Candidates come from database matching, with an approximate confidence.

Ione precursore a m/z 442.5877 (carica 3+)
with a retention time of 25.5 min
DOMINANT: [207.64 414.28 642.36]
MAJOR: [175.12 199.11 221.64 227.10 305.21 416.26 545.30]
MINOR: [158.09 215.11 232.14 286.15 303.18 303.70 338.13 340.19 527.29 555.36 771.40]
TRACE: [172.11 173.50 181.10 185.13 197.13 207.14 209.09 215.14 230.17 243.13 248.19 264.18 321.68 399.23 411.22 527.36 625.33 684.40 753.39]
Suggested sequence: [+304.2071]-HIEPELAGR, 99%
Modifications: a TMTpro tag on the N-terminus | Chemical formula: C52[13C]7H97N15[15N]2O17 | Error: -0.8 ppm | Bond coverage: 8 of 8 | Measured neutral mass: 1324.741 Da | Residues the ladder does not order: none
Matched peaks: 158.09 [y1-17]; 175.12 [y1]; 185.13 [int LA]; 199.11 [int EP-28]; 209.09 [int EP-18]; 215.11 [y2-17]; 215.14 [int IE-28]; 221.64 [b1(2+)]; 227.10 [int EP]; 232.14 [y2]; 243.13 [int IE]; 286.15 [y3-17]; 303.18 [y3]; 305.21 [whole tag]; 321.68 [y6(2+)]; 340.19 [int IEP]; 399.23 [y4-17]; 411.22 [int PELA]; 414.28 [a1]; 416.26 [y4]; 527.29 [y5-18]; 527.36 [a2]; 545.30 [y5]; 555.36 [b2]; 625.33 [y6-17]; 642.36 [y6]; 684.40 [b3]; 753.39 [y7-18]; 771.40 [y7]

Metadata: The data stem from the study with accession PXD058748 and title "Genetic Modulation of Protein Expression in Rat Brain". Taxon: Rattus norvegicus. Experimental condition: material: whole brain. Proteins were digested with trypsin. Run on Orbitrap Fusion, fragmented with HCD.